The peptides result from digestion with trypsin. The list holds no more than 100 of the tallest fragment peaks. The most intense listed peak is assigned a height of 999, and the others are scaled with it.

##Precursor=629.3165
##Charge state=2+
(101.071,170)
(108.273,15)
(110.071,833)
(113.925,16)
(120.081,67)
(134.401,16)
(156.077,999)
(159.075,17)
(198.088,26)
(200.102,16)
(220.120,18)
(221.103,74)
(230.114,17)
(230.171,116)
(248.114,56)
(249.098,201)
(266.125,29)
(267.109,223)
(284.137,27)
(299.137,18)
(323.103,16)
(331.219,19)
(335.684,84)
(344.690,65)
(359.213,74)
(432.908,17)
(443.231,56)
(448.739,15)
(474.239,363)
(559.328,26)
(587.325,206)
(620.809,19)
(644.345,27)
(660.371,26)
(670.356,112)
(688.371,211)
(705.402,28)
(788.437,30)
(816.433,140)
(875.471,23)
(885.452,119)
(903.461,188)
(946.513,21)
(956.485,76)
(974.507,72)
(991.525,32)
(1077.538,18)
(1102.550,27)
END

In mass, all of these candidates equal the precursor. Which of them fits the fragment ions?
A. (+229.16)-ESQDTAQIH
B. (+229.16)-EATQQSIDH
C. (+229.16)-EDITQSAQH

The answer is (+229.16)-EDITQSAQH, option C. Matched fragment ions of the b and y series: 3 for A, 3 for B and 10 for C.

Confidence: 99%
Peak labels:
- imm Q, 101.071
- imm H, 110.071
- y_1, 156.077
- int. SA, 159.075
- int. AQ, 200.102
- int. TQ, 230.114
- tag ion, 230.171
- y_2-H2O, 266.125
- y_2-NH3, 267.109
- y_2, 284.137
- a_1, 331.219
- b_1, 359.213
- b_2, 474.239
- a_3, 559.328
- b_3, 587.325
- p-NH3++, 620.809
- b_4-H2O, 670.356
- b_4, 688.371
- a_5, 788.437
- b_5, 816.433
- a_6, 875.471
- b_6-H2O, 885.452
- b_6, 903.461
- b_7-H2O, 956.485
- b_7, 974.507
- b_8, 1102.550